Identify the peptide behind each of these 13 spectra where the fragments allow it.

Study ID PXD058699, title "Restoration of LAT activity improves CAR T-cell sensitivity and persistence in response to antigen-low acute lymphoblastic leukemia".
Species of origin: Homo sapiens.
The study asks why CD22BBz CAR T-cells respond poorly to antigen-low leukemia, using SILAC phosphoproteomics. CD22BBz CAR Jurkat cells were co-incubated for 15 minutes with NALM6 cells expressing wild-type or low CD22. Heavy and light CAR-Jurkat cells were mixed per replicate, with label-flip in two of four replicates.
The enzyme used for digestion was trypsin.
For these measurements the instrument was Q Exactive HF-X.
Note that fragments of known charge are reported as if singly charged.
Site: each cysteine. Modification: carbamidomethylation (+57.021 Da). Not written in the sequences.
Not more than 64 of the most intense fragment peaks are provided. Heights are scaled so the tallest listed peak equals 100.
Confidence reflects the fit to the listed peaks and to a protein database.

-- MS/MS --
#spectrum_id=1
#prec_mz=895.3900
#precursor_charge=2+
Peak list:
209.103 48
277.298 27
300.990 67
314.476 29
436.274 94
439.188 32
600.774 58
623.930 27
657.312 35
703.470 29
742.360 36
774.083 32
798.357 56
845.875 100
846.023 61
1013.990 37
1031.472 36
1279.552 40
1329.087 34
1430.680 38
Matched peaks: none
What it could be: not identified

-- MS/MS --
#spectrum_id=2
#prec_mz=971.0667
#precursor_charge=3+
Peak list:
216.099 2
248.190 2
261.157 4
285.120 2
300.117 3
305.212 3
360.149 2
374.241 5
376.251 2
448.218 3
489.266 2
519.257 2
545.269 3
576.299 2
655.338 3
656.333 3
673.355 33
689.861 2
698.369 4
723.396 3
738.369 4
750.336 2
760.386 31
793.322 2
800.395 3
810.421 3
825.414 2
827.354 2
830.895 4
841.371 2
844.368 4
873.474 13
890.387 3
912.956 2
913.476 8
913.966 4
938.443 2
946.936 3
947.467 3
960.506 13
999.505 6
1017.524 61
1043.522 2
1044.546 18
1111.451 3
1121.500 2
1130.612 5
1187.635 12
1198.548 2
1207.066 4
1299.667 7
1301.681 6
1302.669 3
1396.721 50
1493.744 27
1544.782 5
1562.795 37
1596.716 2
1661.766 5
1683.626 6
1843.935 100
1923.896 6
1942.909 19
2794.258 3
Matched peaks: 261.157 = y2 | 374.241 = y3 | 489.266 = y4 | 576.299 = y5 | 673.355 = y6 | 760.386 = y7 | 873.474 = y8 | 960.506 = y9 | 1017.524 = y10 | 1130.612 = y11 | 1187.635 = y12 | 1301.681 = y13 | 1121.500 = y21^2 | 360.149 = b4 | 655.338 = y6-18 | 656.333 = y6-17 | 999.505 = y10-18 | 285.120 = b3-18 | 844.368 = b9-98 | 1683.626 = b16-98
What it could be:
  SSQGT[Phospho]ESGKDS[Phospho]EQENGLGSLSPSDLNK [tentative]
  SSQGT[Phospho]ES[Phospho]GKDSEQENGLGSLSPSDLNK [speculative]
  SS[Phospho]QGTESGKDS[Phospho]EQENGLGSLSPSDLNK [speculative]
  S[Phospho]SQGTESGKDS[Phospho]EQENGLGSLSPSDLNK [speculative]
The peaks do not settle the modification site.
Protein match: Telomerase-binding protein EST1A (SMG6, Q86US8); Position in protein: 864-890

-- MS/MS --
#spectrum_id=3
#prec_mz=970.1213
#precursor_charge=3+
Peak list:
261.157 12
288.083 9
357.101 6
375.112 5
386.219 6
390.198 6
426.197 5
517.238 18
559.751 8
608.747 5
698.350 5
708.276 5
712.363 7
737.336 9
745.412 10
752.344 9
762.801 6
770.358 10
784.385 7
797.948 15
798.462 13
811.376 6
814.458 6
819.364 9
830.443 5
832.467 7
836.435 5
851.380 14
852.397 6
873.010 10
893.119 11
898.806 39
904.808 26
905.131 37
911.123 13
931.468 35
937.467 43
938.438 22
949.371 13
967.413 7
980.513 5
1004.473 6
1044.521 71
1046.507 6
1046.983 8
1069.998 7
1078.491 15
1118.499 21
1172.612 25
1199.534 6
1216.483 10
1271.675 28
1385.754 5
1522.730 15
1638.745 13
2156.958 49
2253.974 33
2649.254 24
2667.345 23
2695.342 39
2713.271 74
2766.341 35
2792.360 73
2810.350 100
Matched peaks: 261.157 = y2 | 390.198 = y3 | 745.412 = y6 | 1044.521 = y9 | 1172.612 = y10 | 1271.675 = y11 | 797.948 = y14^2 | 980.513 = y17^2 | 517.238 = b5 | 949.371 = b8 | 762.801 = b13^2 | 832.467 = y15-98^2 | 737.336 = b7-98 | 851.380 = b8-98 | 426.197 = b8-98^2 | 1216.483 = b11-98 | 608.747 = b11-98^2 | 770.358 = b14-98^2 | 1638.745 = b15-98 | 937.467 = parent-98^3
What it could be:
  RTGSDHT[Phospho]NPTS[Phospho]PLLVKPSDLLEENK [good]
Calculated mass: 2907.3416 Da; Error: +0.1 ppm; Bonds covered: 10 of 24; Protein match: RalBP1-associated Eps domain-containing protein 1 (REPS1, Q96D71); Position in protein: 472-496; Stretches of unproven order: R1-D5, H6-N8, P9-S11, P12-L13, P17-D19, L20-E22, N24-K25

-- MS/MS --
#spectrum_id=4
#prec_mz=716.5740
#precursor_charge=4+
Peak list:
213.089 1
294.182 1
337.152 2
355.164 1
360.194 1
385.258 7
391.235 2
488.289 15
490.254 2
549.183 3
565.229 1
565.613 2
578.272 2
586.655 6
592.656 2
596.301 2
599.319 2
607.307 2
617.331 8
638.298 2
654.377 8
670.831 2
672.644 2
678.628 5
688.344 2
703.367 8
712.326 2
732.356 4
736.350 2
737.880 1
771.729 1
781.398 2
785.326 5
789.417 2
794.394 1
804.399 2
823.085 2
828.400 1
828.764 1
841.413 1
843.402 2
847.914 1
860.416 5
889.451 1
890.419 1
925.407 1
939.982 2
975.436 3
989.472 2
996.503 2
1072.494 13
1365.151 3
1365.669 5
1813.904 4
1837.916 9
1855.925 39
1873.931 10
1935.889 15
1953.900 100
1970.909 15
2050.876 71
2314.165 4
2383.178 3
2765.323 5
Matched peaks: 294.182 = y2 | 391.235 = y3 | 488.289 = y4 | 617.331 = y5 | 732.356 = y6 | 860.416 = y7 | 975.436 = y8 | 1072.494 = y9 | 599.319 = y5-18 | 578.272 = y10-98^2 | 1365.669 = y12-98 | 889.451 = y15-98^2 | 939.982 = y16-98^2 | 355.164 = b4-98 | 712.326 = parent-17^4
What it could be:
  S[Phospho]PTSPSHLTHFKPLT[Phospho]PDQDEPPFK [tentative]
  SPTS[Phospho]PSHLTHFKPLT[Phospho]PDQDEPPFK [speculative]
  SPT[Phospho]SPSHLTHFKPLT[Phospho]PDQDEPPFK [speculative]
The peaks do not settle the modification site.
Protein match: 1-phosphatidylinositol 3-phosphate 5-kinase (PIKFYVE, Q9Y2I7); Position in protein: 20-43

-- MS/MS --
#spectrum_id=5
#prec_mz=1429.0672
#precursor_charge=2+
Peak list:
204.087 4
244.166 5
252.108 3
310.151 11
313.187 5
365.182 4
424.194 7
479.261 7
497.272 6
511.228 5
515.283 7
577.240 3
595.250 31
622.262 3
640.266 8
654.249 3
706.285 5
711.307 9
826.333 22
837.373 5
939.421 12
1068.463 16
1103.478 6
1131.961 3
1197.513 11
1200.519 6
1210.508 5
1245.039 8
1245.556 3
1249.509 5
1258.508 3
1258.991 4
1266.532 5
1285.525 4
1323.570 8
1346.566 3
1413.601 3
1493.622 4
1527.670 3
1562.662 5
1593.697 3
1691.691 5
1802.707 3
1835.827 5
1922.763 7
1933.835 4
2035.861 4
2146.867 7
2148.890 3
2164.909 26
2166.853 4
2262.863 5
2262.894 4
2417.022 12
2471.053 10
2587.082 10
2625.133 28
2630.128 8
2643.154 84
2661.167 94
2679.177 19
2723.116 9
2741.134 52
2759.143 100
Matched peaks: 244.166 = y2 | 595.250 = y5 | 837.373 = y7 | 1103.478 = y9 | 1346.566 = y11 | 1493.622 = y12 | 310.151 = b3 | 424.194 = b4 | 511.228 = b5 | 640.266 = b6 | 711.307 = b7 | 826.333 = b8 | 939.421 = b9 | 1068.463 = b10 | 1197.513 = b11 | 2262.894 = b19 | 1131.961 = b19^2 | 313.187 = y3-98 | 497.272 = y5-98 | 577.240 = y5-18 | 706.285 = y6-18 | 1562.662 = y13-98 | 1691.691 = y14-98 | 1933.835 = y16-98 | 2587.082 = y22-98 | 622.262 = b6-18 | 1266.532 = b12-98 | 1413.601 = b13-98 | 1922.763 = b17-98 | 2035.861 = b18-98 | 2164.909 = b19-98 | 1258.508 = b22-98^2
What it could be:
  TAHNSEADLEES[Phospho]FNEHELEPSS[Phospho]PK [good]
  TAHNSEADLEES[Phospho]FNEHELEPS[Phospho]SPK [speculative]
The peaks do not settle the modification site.
Calculated mass: 2856.1165 Da; Error: +1.2 ppm; Bonds covered: 15 of 23; Protein match: PHD finger protein 6 (PHF6, Q8IWS0); Position in protein: 134-157; Stretches of unproven order: T1-H3, N14-E15, H16-E17, L18-E19, P20-S22, P23-K24

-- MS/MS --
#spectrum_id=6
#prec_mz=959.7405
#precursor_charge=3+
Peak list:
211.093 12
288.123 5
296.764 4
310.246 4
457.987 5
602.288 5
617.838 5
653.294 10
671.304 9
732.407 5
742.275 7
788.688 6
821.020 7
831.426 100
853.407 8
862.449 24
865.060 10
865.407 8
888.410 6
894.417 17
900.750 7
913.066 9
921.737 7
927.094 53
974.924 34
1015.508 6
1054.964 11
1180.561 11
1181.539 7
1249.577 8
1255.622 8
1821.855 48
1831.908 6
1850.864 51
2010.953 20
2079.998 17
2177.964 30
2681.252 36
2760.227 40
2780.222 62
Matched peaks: 831.426 = y9 | 894.417 = y17^2 | 288.123 = b3 | 602.288 = b6 | 2010.953 = y20-98 | 2177.964 = y21-98 | 671.304 = b7-98 | 974.924 = b18-98^2 | 927.094 = parent-98^3
What it could be:
  ADTEGKS[Phospho]PSHSSSNRPFT[Phospho]PPTSTGGSK [speculative]
  ADTEGKS[Phospho]PSHSSS[Phospho]NRPFTPPTSTGGSK [speculative]
  ADTEGKS[Phospho]PSHSS[Phospho]SNRPFTPPTSTGGSK [speculative]
  ADTEGKS[Phospho]PSHS[Phospho]SSNRPFTPPTSTGGSK [speculative]
The peaks do not settle the modification site.

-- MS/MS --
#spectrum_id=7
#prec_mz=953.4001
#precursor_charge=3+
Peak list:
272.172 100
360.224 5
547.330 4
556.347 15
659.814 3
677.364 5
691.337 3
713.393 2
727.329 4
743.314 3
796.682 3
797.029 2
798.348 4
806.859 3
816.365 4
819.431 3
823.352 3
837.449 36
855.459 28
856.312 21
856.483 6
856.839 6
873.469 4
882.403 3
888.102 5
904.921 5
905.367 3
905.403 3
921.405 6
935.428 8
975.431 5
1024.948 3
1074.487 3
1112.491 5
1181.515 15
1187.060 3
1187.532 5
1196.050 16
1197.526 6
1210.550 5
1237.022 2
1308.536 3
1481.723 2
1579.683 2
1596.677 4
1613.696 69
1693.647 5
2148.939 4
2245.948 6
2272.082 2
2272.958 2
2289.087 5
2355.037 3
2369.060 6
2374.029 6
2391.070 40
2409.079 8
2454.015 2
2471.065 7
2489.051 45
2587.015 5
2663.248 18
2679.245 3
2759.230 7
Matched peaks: 272.172 = y2 | 713.393 = y7 | 1579.683 = y14 | 975.431 = b9 | 1112.491 = b10 | 2587.015 = b23 | 1481.723 = y14-98 | 1181.515 = b11-98 | 2245.948 = b20-98 | 2374.029 = b22-98 | 2454.015 = b22-18 | 2489.051 = b23-98
What it could be:
  SESGTDLREHS[Phospho]PSES[Phospho]EKEVVGADPR [tentative]
  SESGTDLREHS[Phospho]PS[Phospho]ESEKEVVGADPR [speculative]
The peaks do not settle the modification site.
Protein match: Transcriptional repressor NF-X1 (NFX1, Q12986); Position in protein: 140-164

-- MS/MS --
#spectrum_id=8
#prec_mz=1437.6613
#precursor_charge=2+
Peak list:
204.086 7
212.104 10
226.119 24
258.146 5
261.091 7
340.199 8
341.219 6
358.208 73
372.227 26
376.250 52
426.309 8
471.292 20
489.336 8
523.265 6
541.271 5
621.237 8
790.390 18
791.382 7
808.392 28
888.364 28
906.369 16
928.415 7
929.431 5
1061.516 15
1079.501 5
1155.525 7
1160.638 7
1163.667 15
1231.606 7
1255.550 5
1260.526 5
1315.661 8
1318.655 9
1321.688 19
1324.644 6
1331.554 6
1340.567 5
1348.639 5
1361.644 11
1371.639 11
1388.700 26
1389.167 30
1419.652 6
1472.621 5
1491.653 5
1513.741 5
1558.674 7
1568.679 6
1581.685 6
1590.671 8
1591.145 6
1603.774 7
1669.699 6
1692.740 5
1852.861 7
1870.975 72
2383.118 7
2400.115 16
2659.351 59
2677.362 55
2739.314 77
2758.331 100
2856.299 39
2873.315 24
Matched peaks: 358.208 = y3 | 471.292 = y4 | 1061.516 = y10 | 1231.606 = y12 | 1318.655 = y13 | 1870.975 = y19 | 340.199 = y3-18 | 541.271 = b5-98 | 621.237 = b5-18 | 906.369 = b8-98 | 258.146 = internal GLS
What it could be:
  EVS[Phospho]SRPST[Phospho]PGLSVVSGISATSEDIPNK [tentative]
  EVSS[Phospho]RPST[Phospho]PGLSVVSGISATSEDIPNK [speculative]
  EVS[Phospho]SRPS[Phospho]TPGLSVVSGISATSEDIPNK [speculative]
  EVSS[Phospho]RPS[Phospho]TPGLSVVSGISATSEDIPNK [speculative]
The peaks do not settle the modification site.

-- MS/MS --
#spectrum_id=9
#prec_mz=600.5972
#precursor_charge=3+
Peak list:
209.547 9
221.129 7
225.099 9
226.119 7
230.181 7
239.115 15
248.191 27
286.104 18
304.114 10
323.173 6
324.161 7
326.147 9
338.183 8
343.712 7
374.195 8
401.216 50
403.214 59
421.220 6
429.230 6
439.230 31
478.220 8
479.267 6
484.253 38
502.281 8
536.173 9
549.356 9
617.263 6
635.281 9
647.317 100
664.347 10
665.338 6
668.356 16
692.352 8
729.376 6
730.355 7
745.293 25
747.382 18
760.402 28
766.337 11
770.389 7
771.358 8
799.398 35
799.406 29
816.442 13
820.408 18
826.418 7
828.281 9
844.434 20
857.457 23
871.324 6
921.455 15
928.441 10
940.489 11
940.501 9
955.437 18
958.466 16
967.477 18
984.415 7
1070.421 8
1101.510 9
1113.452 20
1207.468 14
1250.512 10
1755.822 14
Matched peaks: 401.216 = y3 | 745.293 = y5 | 955.437 = y7 | 478.220 = y7^2 | 338.183 = b3 | 439.230 = b4 | 664.347 = b6 | 484.253 = y4-98 | 760.402 = y6-98 | 857.457 = y7-98 | 429.230 = y7-98^2 | 421.220 = b4-18 | 647.317 = b6-17 | 324.161 = b6-17^2 | 747.382 = b7-98 | 374.195 = b7-98^2 | 844.434 = b8-98 | 479.267 = b9-98^2 | 225.099 = internal SH | 226.119 = internal PQ | 239.115 = internal HT | 326.147 = internal SHT
What it could be:
  ISHTPQT[Phospho]PLYT[Phospho]PER [firm]
Calculated mass: 1798.7692 Da; Error: +0.3 ppm; Bonds covered: 6 of 13; Protein match: Treslin (TICRR, Q7Z2Z1); Position in protein: 1124-1137; Stretches of unproven order: I1-H3, P5-Q6, P8-L9, Y10-T11, P12-R14

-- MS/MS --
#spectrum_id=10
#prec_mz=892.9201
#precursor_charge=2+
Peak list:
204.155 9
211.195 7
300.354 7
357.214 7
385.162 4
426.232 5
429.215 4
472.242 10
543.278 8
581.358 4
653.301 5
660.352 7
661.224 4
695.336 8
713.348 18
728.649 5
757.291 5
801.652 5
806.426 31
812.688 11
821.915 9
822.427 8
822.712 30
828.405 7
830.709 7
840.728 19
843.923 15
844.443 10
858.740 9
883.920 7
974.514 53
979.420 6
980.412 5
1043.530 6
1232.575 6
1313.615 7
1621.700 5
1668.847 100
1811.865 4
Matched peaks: 806.426 = y8 | 974.514 = y10 | 1313.615 = y13 | 357.214 = b3 | 472.242 = b4 | 543.278 = b5 | 979.420 = b9 | 1043.530 = y11-98 | 713.348 = b7-98 | 1621.700 = b16-17 | 843.923 = parent-98^2 | 883.920 = parent-18^2
What it could be:
  KEVDATS[Phospho]PAPSTSSTVK [good]
Calculated mass: 1783.8241 Da; Error: +0.9 ppm; Bonds covered: 5 of 16; Protein match: Gamma-interferon-inducible protein 16 (IFI16, Q16666); Position in protein: 100-116; Stretches of unproven order: K1-V3, T6-S7, P8-A9, P10-K17

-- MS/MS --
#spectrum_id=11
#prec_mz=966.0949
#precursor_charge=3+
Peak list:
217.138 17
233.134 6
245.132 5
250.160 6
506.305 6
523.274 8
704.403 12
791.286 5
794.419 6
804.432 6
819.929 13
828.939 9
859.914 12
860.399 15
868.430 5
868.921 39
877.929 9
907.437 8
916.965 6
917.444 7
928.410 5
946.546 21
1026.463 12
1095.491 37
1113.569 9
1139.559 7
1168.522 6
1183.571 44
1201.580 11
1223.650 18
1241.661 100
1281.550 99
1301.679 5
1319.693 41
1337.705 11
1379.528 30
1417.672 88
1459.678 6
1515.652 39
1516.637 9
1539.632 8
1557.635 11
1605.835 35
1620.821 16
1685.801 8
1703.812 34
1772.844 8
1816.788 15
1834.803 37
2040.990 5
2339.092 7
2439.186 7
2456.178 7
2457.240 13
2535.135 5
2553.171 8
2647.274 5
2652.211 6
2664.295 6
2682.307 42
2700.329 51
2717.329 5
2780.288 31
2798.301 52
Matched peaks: 523.274 = y5 | 1241.661 = y11 | 1703.812 = y15 | 245.132 = b2 | 1026.463 = b9 | 1281.550 = b22^2 | 1223.650 = y11-18 | 1605.835 = y15-98 | 1685.801 = y15-18 | 1772.844 = y16-98 | 2339.092 = y21-98 | 1095.491 = b10-98 | 1557.635 = b14-98 | 2652.211 = b24-98 | 217.138 = a2
What it could be:
  MITNSLNHDS[Phospho]PPST[Phospho]PPRRPDTSTSK [tentative]
  MITNSLNHDS[Phospho]PPS[Phospho]TPPRRPDTSTSK [speculative]
The peaks do not settle the modification site.

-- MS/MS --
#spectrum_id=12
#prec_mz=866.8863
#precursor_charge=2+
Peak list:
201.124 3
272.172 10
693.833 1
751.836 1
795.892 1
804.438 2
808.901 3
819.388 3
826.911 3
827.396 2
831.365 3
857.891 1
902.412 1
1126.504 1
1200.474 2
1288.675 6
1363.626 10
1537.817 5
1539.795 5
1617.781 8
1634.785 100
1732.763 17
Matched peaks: 272.172 = y2 | 902.412 = y8 | 693.833 = y13^2 | 831.365 = b9 | 1126.504 = b12 | 804.438 = y8-98 | 1288.675 = y13-98 | 1363.626 = b15-98 | 857.891 = parent-18^2 | 1732.763 = parent
What it could be:
  SGSDAGEARPPTPAS[Phospho]PR [good]
Calculated mass: 1731.7577 Da; Error: +0.2 ppm; Bonds covered: 4 of 16; Protein match: Signal-induced proliferation-associated protein 1 (SIPA1, Q96FS4); Position in protein: 53-69; Stretches of unproven order: S1-D4, A5-R9, P10-T12, P13-S15, P16-R17

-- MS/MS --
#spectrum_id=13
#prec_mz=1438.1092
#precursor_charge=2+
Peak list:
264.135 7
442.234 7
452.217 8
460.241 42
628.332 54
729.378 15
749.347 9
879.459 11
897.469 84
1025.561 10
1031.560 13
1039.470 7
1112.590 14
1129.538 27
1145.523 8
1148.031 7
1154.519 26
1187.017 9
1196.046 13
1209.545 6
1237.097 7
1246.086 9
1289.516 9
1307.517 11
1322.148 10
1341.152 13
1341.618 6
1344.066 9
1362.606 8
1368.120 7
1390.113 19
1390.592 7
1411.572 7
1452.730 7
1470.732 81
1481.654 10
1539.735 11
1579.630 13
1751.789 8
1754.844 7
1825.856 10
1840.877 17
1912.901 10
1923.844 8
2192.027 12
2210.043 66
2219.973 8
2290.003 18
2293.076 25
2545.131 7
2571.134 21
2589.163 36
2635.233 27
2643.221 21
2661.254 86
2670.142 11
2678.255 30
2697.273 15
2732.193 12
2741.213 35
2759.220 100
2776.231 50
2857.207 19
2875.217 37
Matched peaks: 460.241 = y4 | 628.332 = y6 | 729.378 = y7 | 897.469 = y9 | 1025.561 = y10 | 1112.590 = y11 | 1470.732 = y14 | 1751.789 = y16 | 1923.844 = y18 | 1154.519 = y22^2 | 1344.066 = y25^2 | 442.234 = y4-18 | 879.459 = y9-18 | 1452.730 = y14-18 | 1539.735 = y15-98 | 1754.844 = y17-98 | 1825.856 = y18-98 | 1912.901 = y19-98 | 2210.043 = y22-98 | 2290.003 = y22-18 | 1145.523 = y22-18^2 | 1196.046 = y23-98^2 | 2589.163 = y25-98 | 2670.142 = y25-17 | 1307.517 = b13-98 | 2875.217 = parent
What it could be:
  TSPTT[Phospho]PEASATNS[Phospho]PCTSKPATPAPSEK [good]
Calculated mass: 2874.2032 Da; Error: +0.2 ppm; Bonds covered: 11 of 26; Protein match: Chromodomain-helicase-DNA-binding protein 3 (CHD3, Q12873); Position in protein: 1537-1563; Stretches of unproven order: T1-S2, P3-T5, P6-S9, A10-T11, N12-S13, P14-T16, P19-A20, P22-A23, P24-K27